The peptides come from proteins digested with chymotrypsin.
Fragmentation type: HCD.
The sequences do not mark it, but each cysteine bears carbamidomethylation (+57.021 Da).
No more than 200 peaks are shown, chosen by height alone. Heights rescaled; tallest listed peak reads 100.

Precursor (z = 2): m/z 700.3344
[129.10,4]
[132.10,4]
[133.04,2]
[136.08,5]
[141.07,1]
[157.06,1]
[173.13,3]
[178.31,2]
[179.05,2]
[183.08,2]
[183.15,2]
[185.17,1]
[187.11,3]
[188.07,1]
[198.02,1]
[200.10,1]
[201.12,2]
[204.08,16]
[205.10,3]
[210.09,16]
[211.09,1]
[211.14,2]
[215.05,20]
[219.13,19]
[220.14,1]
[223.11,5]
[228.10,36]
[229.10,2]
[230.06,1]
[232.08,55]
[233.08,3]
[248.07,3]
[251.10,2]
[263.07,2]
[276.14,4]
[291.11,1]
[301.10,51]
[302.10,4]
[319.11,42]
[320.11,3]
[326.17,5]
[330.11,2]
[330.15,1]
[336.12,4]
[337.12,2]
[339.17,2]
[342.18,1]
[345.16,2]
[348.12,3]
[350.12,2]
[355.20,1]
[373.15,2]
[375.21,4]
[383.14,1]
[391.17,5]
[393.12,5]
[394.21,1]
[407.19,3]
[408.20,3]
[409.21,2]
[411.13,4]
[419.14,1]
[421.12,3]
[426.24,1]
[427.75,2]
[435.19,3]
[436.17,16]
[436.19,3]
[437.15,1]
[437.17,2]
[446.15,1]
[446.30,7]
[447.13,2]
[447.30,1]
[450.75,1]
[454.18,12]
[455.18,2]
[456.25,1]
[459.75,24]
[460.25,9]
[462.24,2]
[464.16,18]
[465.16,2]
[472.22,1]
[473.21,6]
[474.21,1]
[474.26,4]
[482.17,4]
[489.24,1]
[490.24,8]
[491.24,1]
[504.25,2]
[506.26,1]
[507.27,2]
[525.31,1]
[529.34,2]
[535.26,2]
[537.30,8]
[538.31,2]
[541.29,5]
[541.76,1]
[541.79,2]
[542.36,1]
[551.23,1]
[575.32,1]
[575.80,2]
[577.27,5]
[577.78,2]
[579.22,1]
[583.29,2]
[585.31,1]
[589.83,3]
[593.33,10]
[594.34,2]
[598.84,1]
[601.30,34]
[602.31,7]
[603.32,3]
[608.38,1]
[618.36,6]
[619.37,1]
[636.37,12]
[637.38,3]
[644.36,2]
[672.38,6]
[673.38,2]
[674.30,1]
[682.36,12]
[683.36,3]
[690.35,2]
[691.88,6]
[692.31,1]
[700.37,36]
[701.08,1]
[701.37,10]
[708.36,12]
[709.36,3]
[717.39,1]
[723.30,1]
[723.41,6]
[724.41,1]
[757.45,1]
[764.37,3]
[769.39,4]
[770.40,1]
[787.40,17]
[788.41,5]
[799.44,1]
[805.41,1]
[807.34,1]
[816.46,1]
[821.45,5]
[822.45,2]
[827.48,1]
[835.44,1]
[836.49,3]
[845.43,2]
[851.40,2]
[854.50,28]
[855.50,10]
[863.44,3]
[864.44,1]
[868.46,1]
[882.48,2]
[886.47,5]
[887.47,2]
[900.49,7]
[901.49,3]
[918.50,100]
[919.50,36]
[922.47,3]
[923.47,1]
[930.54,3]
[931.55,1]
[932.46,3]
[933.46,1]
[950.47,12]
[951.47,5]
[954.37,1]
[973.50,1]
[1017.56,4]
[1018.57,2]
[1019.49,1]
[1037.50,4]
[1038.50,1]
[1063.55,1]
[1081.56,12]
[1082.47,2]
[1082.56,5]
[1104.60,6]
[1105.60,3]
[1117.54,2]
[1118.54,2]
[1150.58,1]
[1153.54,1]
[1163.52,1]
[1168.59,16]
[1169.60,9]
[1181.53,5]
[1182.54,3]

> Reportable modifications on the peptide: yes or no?
Yes. What should be reported: oxidation on M8.

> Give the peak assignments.
132.10  y1
219.13  y2
446.30  y4
593.33  y5
708.36  y6
821.45  y7
918.50  y8
459.75  y8++
1081.56  y9
541.29  y9++
1168.59  y10
232.08  b2
319.11  b3
482.17  b4
579.22  b5
692.31  b6
807.34  b7
954.37  b8
1082.47  b9
1181.53  b10
201.12  y2-H2O
529.34  y5-CH4SO
575.32  y5-H2O
644.36  y6-CH4SO
690.35  y6-H2O
757.45  y7-CH4SO
854.50  y8-CH4SO
900.49  y8-H2O
427.75  y8-CH4SO++
450.75  y8-H2O++
1017.56  y9-CH4SO
1063.55  y9-H2O
1104.60  y10-CH4SO
1150.58  y10-H2O
575.80  y10-H2O++
301.10  b3-H2O
464.16  b4-H2O
674.30  b6-H2O
1117.54  b10-CH4SO
1163.52  b10-H2O
204.08  a2
291.11  a3
454.18  a4
551.23  a5
1153.54  a10
183.15  int. PL-CO
187.11  int. VS
211.14  int. PL
223.11  int. SY-CO
230.06  int. CS-H2O
248.07  int. CS
251.10  int. SY
263.07  int. DM[Oxidation]
276.14  int. M[Oxidation]K
326.17  int. PLD
375.21  int. M[Oxidation]KV
391.17  int. DM[Oxidation]K
393.12  int. CSY-H2O
411.13  int. CSY
462.24  int. M[Oxidation]KVS
473.21  int. PLDM[Oxidation]
489.24  int. YPLD
490.24  int. DM[Oxidation]KV
504.25  int. LDM[Oxidation]K
601.30  int. PLDM[Oxidation]K
700.37  int. PLDM[Oxidation]KV
133.04  imm. C(cam)
136.08  imm. Y
220.14  y2 isotope
233.08  b2 isotope
302.10  b3-H2O isotope
320.11  b3 isotope
447.30  y4 isotope
455.18  a4 isotope
460.25  y8++ isotope
465.16  b4-H2O isotope
474.21  int. PLDM[Oxidation] isotope
491.24  int. DM[Oxidation]KV isotope
541.79  y9++ isotope
594.34  y5 isotope
602.31  int. PLDM[Oxidation]K isotope
701.37  int. PLDM[Oxidation]KV isotope
709.36  y6 isotope
822.45  y7 isotope
855.50  y8-CH4SO isotope
901.49  y8-H2O isotope
919.50  y8 isotope
1018.57  y9-CH4SO isotope
1082.56  y9 isotope
1105.60  y10-CH4SO isotope
1118.54  b10-CH4SO isotope
1169.60  y10 isotope
1182.54  b10 isotope

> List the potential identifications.
ACSYPLDM[Oxidation]KVSL (very strong)